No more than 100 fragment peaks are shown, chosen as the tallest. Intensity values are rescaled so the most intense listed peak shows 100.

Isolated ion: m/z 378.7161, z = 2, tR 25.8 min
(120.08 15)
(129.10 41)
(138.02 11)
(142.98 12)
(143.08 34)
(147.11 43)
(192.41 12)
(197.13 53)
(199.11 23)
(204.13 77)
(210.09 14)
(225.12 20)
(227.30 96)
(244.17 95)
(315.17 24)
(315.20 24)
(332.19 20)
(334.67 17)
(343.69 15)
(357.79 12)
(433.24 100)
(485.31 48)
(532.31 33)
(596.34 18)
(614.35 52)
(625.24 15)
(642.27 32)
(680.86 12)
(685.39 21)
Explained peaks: y1 +K at 147.11 | y2 +P at 244.17 | y3 +A at 315.20 | y5 +GL at 485.31 | y6 +E at 614.35 | y7 +A at 685.39 | b2 +AA at 143.08 | y1-H2O at 129.10 | y6-H2O at 596.34
Peptide call: AAEGLAPK
Estimated probability: 99%
PTMs: none | Theoretical neutral mass: 755.4178 Da | Mass error: -0.1 ppm | Peptide ends: one end was not made by the enzyme

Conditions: The material is from Arabidopsis thaliana. Sample details: strain: Col-0; material: seedlings, 7-day-old; extract: streptavidin pull-down of biotinylated proteins, on-bead trypsin digest. Proteolytic enzyme: trypsin. MS/MS on Orbitrap Exploris 480, fragmentation by HCD.